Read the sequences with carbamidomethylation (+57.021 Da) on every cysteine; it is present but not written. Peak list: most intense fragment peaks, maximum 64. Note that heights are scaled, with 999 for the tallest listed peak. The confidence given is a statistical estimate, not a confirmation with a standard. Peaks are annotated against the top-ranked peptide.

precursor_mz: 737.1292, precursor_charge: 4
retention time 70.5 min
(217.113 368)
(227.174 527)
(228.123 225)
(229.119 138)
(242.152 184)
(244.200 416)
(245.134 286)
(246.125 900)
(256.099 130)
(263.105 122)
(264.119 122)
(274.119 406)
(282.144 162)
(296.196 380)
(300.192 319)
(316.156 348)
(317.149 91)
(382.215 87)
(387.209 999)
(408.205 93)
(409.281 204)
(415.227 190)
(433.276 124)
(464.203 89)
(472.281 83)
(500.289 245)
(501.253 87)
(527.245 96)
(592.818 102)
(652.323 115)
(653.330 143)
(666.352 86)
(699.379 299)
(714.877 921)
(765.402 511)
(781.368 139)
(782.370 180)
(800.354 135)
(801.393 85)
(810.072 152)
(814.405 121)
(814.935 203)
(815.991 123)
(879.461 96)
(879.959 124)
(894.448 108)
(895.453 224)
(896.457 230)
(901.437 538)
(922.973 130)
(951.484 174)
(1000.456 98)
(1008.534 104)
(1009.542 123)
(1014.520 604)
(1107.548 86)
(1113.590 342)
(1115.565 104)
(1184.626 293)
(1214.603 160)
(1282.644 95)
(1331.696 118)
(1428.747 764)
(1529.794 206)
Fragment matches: {"433.276": "y4", "699.379": "y6 +HE", "814.405": "y7 +D", "901.437": "y8 +S", "1014.520": "y9 +I", "1113.590": "y10 +V", "1184.626": "y11 +A", "592.818": "y11²⁺", "1331.696": "y12 +F", "666.352": "y12²⁺", "1428.747": "y13 +P", "714.877": "y13²⁺", "1529.794": "y14 +T", "765.402": "y14²⁺", "814.935": "y15²⁺ +V", "879.461": "y16²⁺ +E", "922.973": "y17²⁺ +S", "951.484": "y18²⁺ +G", "227.174": "b2 +LI", "387.209": "b3 +C", "500.289": "b4 +I", "1214.603": "y24-H2O²⁺", "229.119": "EV internal", "300.192": "VIS internal", "879.959": "y16²⁺+i"}
Peptide: LICIPTTSGTGSEVTPFAVISDHETGKK (confidence 99%)
Modified residues: only the fixed ones
Mass error: +0.8 ppm
Matched intensity: 53%
Bond coverage: 17 of 27
Precursor neutral mass: 2944.488 Da

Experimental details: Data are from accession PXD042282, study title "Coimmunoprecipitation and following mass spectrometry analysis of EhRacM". The sample material stems from Entamoeba histolytica HM-1:IMSS. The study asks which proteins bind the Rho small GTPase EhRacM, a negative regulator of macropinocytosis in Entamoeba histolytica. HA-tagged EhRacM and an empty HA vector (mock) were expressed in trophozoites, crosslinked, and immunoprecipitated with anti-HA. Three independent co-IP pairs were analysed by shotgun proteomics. Sample conditions: strain: HM-1:IMSS; material: trophozoites; genotype: HA-EhRacM overexpression; treatment: DSP crosslinking; medium: BIS medium; extract: anti-HA co-immunoprecipitation eluate. The peptides come from proteins digested with trypsin. Data were collected on Orbitrap Fusion Lumos.